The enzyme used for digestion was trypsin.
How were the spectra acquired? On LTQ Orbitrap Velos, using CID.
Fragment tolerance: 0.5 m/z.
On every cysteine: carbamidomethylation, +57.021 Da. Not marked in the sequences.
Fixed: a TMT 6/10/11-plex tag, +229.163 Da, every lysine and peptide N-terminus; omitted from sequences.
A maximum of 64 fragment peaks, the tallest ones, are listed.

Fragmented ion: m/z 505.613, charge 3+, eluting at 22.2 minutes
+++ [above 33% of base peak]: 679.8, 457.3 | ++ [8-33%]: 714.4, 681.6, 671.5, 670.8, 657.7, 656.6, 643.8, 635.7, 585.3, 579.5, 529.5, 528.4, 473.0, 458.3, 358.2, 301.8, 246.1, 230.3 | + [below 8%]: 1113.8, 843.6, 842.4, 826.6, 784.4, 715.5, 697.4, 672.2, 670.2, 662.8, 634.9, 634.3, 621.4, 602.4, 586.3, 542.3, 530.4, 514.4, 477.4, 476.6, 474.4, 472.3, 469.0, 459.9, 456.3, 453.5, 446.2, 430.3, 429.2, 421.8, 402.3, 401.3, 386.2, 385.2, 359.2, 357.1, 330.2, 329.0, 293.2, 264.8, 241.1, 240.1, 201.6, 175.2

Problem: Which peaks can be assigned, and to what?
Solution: y1 = 175.2; y2 = 246.1; y5 = 602.4; y5(2+) = 301.8; y7(2+) = 430.3; y10(2+) = 579.5; b1 = 358.2; b3 = 528.4; b5 = 784.4; b9(2+) = 635.7; b10(2+) = 670.8; y3-17 = 385.2; y5-17 = 585.3; y6-17 = 714.4; y7-17 = 842.4; b2 or b6(2+) = 457.3; b1 iso1 = 359.2; b3 iso1 = 529.5; y5-17 iso1 = 586.3; y6-17 iso1 = 715.5; y7-17 iso1 = 843.6

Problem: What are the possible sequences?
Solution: QVAQQEAERAR
Probability: 0.99

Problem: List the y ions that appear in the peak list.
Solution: y1, y2, y5, y7 and y10.

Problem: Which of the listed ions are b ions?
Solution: b1, b3, b5, b9 and b10.